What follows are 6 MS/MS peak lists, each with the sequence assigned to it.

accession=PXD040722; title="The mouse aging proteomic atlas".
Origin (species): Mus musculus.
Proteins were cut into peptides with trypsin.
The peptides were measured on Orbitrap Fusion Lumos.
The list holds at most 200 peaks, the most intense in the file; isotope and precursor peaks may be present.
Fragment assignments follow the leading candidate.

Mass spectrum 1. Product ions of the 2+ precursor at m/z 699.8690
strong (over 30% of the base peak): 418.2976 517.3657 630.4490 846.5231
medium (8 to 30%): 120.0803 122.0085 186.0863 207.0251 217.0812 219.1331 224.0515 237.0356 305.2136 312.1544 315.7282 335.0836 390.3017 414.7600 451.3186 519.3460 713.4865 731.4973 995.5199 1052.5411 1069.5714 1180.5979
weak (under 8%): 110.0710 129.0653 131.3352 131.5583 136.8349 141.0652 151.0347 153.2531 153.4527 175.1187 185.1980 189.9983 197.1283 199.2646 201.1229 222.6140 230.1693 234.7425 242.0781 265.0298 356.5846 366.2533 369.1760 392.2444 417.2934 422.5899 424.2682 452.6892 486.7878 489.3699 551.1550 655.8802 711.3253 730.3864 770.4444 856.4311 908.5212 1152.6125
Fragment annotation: 186.0863 internal GQ | 201.1229 y2-H2O | 207.0251 internal C[+45.9877]G | 217.0812 internal TD | 219.1331 y2 | 237.0356 internal DC[+45.9877]-CO | 265.0298 internal DC[+45.9877] | 305.2136 cleaved tag | 335.0836 internal C[+45.9877]GQ | 390.3017 a1 | 418.2976 b1 | 489.3699 a2 | 517.3657 b2 | 630.4490 b3 | 713.4865 b4-H2O | 731.4973 b4 | 846.5231 b5 | 995.5199 b6 | 1052.5411 b7 | 1180.5979 b8
Candidate sequences:
1) [+304.2071]-IVITDC[+45.9877]GQLS - 0.90

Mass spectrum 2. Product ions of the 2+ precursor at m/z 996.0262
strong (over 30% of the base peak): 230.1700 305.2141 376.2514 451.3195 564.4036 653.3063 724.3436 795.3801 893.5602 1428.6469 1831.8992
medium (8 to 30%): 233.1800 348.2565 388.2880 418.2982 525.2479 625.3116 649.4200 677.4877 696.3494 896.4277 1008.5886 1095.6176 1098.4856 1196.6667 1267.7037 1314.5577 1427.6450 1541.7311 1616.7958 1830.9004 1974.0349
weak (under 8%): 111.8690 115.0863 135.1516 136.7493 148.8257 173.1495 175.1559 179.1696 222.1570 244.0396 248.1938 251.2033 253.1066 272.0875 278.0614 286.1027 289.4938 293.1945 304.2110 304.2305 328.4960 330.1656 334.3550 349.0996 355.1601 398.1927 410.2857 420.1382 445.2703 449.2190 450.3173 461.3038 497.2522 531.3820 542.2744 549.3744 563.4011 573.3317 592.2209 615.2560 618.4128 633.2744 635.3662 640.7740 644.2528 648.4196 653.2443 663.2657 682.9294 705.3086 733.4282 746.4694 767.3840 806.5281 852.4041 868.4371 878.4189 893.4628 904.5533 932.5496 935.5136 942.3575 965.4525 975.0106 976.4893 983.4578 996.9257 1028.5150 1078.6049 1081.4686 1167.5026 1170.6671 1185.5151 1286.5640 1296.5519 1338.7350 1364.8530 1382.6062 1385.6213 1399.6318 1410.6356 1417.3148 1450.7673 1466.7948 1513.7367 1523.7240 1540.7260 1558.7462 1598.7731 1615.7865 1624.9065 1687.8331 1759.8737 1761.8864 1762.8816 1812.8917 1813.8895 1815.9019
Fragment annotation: 135.1516 reporter ion | 278.0614 internal C[+45.9877]Q | 305.2141 cleaved tag | 330.1656 internal SEL | 348.2565 a1 | 349.0996 internal C[+45.9877]QA | 376.2514 b1 | 420.1382 internal C[+45.9877]QAA | 451.3195 y1 | 497.2522 a2 | 525.2479 b2 | 564.4036 y2 | 625.3116 a3 | 653.3063 b3 | 677.4877 y3 | 696.3494 a4 | 724.3436 b4 | 767.3840 a5 | 795.3801 b5 | 806.5281 y4 | 868.4371 a6 | 878.4189 b6-H2O | 893.5602 y5 | 896.4277 b6 | 965.4525 b7-H2O | 983.4578 b7 | 1008.5886 y6 | 1081.4686 b8-NH3 | 1095.6176 y7 | 1098.4856 b8 | 1167.5026 b9-H2O | 1185.5151 b9 | 1196.6667 y8 | 1267.7037 y9 | 1286.5640 a10 | 1296.5519 b10-H2O | 1314.5577 b10 | 1338.7350 y10 | 1427.6450 b11 | 1466.7948 y11 | 1540.7260 b12 | 1598.7731 y12-NH3 | 1615.7865 y12
Candidate sequences:
1) [+304.2071]-AC[+45.9877]QAATSDSELLK[+304.2071] - 0.90

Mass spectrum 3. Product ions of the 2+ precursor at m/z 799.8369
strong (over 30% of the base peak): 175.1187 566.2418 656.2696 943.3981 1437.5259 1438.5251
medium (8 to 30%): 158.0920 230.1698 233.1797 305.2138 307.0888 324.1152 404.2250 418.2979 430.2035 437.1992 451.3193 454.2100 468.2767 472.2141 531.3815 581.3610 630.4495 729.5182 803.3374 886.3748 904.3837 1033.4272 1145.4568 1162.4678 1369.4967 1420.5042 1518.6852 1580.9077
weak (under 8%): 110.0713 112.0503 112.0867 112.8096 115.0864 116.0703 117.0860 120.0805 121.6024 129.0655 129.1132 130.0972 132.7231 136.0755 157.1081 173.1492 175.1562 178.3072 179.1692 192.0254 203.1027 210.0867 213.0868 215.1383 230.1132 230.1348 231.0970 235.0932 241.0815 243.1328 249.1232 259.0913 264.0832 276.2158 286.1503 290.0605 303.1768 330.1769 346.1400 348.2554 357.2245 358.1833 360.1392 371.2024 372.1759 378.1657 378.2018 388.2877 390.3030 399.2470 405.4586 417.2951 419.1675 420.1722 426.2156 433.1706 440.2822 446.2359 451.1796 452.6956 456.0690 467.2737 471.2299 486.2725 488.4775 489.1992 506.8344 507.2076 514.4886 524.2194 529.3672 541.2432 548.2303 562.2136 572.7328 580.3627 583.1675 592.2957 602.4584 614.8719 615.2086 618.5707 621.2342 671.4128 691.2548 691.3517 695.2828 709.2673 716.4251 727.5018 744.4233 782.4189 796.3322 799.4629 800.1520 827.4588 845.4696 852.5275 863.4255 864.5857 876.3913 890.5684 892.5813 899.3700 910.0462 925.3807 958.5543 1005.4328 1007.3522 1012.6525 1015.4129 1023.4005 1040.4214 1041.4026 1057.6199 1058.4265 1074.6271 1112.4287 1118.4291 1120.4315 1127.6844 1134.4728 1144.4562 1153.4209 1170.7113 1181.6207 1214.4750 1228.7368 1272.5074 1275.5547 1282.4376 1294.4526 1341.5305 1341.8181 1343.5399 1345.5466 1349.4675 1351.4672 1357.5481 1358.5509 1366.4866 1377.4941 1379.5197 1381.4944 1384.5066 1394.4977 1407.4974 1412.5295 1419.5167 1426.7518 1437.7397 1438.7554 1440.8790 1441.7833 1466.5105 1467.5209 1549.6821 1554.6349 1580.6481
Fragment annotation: 112.0867 immonium R-NH3 | 120.0805 immonium F | 129.1132 immonium R | 157.1081 y1-H2O | 158.0920 y1-NH3 | 175.1187 y1 | 203.1027 internal TE-CO | 213.0868 internal TE-H2O | 215.1383 internal EI-CO | 231.0970 internal TE | 241.0815 internal EE-H2O | 243.1328 internal EI | 249.1232 internal FT | 259.0913 internal EE | 305.2138 cleaved tag | 307.0888 y2-NH3 | 324.1152 y2 | 360.1392 internal TEE | 372.1759 internal EEI | 378.1657 internal FTE | 420.1722 y3-NH3 | 426.2156 a1 | 437.1992 y3 | 451.1796 internal SDFT | 454.2100 b1 | 507.2076 internal FTEE | 541.2432 b2 | 548.2303 y4-H2O | 566.2418 y4 | 656.2696 b3 | 695.2828 y5 | 796.3322 y6 | 803.3374 b4 | 876.3913 a5 | 886.3748 b5-H2O | 904.3837 b5 | 925.3807 y7-H2O | 943.3981 y7 | 1005.4328 a6 | 1015.4129 b6-H2O | 1033.4272 b6 | 1040.4214 y8-H2O | 1041.4026 y8-NH3 | 1058.4265 y8 | 1134.4728 a7 | 1144.4562 b7-H2O | 1145.4568 y9 | 1162.4678 b7 | 1275.5547 b8
Candidate sequences:
1) [+304.2071]-C[+45.9877]SDFTEEIC[+45.9877]R - 0.90

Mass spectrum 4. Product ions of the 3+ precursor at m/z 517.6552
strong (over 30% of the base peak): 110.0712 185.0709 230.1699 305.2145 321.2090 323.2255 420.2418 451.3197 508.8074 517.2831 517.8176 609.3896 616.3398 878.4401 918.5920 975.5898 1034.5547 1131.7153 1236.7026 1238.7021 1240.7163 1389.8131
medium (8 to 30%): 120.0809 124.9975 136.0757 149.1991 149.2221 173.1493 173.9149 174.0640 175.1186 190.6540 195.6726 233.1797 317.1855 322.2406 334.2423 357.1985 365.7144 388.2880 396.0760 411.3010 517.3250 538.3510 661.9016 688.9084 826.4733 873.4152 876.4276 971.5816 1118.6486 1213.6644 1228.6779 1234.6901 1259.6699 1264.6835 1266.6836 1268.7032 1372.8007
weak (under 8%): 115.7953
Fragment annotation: 305.2145 cleaved tag | 317.1855 b3++ | 357.1985 b4-NH3++ | 365.7144 b4++ | 420.2418 b1 | 451.3197 y1 | 538.3510 y2 | 609.3896 y3 | 616.3398 b3-NH3 | 826.4733 b5-NH3 | 918.5920 y6 | 1131.7153 y8
Candidate sequences:
1) (tmtpro)-DGRPLVASK(tmtpro) - 0.99
Modifications: a TMTpro tag on the N-terminus and a TMTpro tag on K9; Precursor mass error: +0.0 ppm; Explained intensity: 28%; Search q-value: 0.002; Order taken from the database: G2-R3, L5-V6

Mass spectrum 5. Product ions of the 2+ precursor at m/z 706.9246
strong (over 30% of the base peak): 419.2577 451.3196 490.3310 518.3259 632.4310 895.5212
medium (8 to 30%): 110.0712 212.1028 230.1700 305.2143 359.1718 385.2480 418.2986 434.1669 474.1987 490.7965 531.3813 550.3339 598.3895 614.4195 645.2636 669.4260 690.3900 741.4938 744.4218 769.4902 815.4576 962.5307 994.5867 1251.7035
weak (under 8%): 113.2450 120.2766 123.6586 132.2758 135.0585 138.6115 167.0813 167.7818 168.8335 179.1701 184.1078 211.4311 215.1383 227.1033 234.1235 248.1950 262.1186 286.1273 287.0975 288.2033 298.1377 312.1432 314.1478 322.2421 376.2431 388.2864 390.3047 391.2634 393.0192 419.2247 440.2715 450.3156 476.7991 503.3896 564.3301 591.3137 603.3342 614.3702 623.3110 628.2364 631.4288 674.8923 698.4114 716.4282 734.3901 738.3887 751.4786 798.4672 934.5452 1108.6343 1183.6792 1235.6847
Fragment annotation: 227.1033 internal PE | 298.1377 internal PEA | 305.2143 cleaved tag | 391.2634 a1 | 419.2577 b1 | 451.3196 y1 | 490.3310 a2 | 518.3259 b2 | 598.3895 y2 | 669.4260 y3 | 698.4114 precursor-NH3++ | 716.4282 a4 | 744.4218 b4 | 798.4672 y4 | 815.4576 b5 | 895.5212 y5 | 962.5307 b6 | 994.5867 y6
Candidate sequences:
1) (tmtpro)-NVPEAFK(tmtpro) - 0.99
Modifications: a TMTpro tag on the N-terminus and a TMTpro tag on K7; Precursor mass error: +1.8 ppm; Explained intensity: 51%; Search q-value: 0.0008; Order taken from the database: none

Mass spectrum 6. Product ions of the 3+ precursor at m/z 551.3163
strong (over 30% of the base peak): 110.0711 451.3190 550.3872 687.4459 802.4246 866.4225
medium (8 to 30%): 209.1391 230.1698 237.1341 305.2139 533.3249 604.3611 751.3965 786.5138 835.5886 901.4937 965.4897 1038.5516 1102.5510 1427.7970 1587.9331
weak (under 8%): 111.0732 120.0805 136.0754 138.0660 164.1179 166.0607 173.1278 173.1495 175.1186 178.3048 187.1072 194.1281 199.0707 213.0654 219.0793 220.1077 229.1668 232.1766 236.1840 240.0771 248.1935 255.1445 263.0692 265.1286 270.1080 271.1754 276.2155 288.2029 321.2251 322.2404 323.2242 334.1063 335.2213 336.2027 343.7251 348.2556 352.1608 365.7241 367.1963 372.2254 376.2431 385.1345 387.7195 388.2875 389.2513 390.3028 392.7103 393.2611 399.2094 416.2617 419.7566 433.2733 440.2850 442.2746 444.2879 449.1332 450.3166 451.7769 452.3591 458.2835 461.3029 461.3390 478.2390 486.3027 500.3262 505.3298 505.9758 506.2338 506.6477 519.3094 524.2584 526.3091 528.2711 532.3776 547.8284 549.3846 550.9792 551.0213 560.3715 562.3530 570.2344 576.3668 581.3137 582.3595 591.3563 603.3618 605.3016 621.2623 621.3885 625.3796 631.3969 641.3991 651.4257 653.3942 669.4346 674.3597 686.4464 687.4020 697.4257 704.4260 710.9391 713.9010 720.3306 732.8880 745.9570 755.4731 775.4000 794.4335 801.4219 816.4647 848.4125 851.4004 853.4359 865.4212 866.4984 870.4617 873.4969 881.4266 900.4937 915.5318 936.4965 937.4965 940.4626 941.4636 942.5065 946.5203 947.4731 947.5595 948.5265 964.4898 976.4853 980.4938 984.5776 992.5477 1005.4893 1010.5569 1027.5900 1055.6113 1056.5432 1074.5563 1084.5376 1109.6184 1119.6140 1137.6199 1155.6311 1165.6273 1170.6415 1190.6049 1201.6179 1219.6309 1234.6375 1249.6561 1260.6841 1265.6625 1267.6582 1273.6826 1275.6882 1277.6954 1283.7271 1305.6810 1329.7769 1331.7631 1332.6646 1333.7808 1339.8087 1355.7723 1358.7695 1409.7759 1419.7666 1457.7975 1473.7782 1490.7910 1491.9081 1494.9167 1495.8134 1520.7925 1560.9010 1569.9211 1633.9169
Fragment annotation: 110.0711 immonium H | 111.0732 immonium H M+1 | 209.1391 internal VH-CO | 219.0793 internal AM(ox) | 237.1341 internal VH | 263.0692 internal M(ox)D | 305.2139 cleaved tag | 334.1063 internal DAM(ox) | 336.2027 internal VHV | 352.1608 internal DVH | 390.3028 a1 | 449.1332 internal DAM(ox)D | 451.3190 y1 | 505.3298 a2 | 532.3776 y2-H2O | 533.3249 b2 | 576.3668 a3 | 604.3611 b3 | 669.4346 y3-H2O | 687.4020 b4-CH4SO | 687.4459 y3 | 751.3965 b4 | 786.5138 y4 | 802.4246 b5-CH4SO | 848.4125 b5-H2O | 866.4225 b5 | 901.4937 b6-CH4SO | 937.4965 a6 | 947.4731 b6-H2O | 965.4897 b6 | 984.5776 y6-CH4SO | 1038.5516 b7-CH4SO | 1055.6113 y7-CH4SO | 1074.5563 a7 | 1084.5376 b7-H2O | 1102.5510 b7 | 1119.6140 y7 | 1137.6199 b8-CH4SO | 1170.6415 y8-CH4SO | 1201.6179 b8 | 1234.6375 y8
Candidate sequences:
1) (tmtpro)-IDAM(ox)DVHVK(tmtpro) - 0.99
Modifications: a TMTpro tag on the N-terminus, oxidation on M4 and a TMTpro tag on K9; Precursor mass error: +0.6 ppm; Explained intensity: 64%; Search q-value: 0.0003; Order taken from the database: none